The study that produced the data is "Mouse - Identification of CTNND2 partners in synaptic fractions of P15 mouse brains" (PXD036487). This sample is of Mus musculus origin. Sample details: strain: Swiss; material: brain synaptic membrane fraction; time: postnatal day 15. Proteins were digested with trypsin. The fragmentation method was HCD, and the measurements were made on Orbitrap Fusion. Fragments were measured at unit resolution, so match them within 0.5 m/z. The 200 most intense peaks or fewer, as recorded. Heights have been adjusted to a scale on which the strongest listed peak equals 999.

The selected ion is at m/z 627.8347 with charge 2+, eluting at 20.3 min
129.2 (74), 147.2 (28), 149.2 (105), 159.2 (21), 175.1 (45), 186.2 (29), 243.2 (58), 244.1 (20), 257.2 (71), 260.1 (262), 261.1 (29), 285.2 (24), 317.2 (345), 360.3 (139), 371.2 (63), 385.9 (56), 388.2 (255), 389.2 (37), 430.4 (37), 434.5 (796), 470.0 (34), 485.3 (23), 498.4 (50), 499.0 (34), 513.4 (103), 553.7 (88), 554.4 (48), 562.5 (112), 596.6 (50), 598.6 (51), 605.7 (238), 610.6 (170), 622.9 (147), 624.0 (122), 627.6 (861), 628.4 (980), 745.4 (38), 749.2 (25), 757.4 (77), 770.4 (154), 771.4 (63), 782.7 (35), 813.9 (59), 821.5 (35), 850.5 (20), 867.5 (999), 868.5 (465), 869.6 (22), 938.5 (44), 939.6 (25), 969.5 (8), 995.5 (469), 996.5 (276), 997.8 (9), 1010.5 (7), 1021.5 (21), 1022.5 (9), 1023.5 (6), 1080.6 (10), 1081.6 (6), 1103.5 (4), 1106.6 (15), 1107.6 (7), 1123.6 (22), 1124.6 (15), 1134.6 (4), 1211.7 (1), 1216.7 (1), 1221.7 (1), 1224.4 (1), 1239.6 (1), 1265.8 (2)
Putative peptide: MQGAPPAVKAER
Estimated probability: 99%
Other contenders: -
Matched intensity: 56%
Bond coverage: 6 of 11
Source protein: Myotubularin-related protein 5 (Sbf1, Q6ZPE2)
Residues: 524-535
Organism: Mus musculus
Precursor neutral mass: 1253.655 Da
Order not fixed by the main ion series: P6-E11
Assignments:
- 175.1: y1
- 243.2: b2-NH3
- 260.1: b2
- 317.2: b3
- 360.3: a4
- 371.2: b4-NH3
- 385.9: y7^2+
- 388.2: b4
- 389.2: b4 isotope
- 434.5: y8^2+
- 470.0: y9^2+
- 498.4: y10^2+
- 562.5: y11^2+
- 770.4: y7
- 771.4: y7 isotope
- 850.5: y8-NH3
- 867.5: y8
- 868.5: y8 isotope
- 938.5: y9
- 939.6: y9 isotope
- 995.5: y10
- 996.5: y10 isotope
- 1080.6: b11
- 1081.6: b11 isotope
- 1123.6: y11
- 1124.6: y11 isotope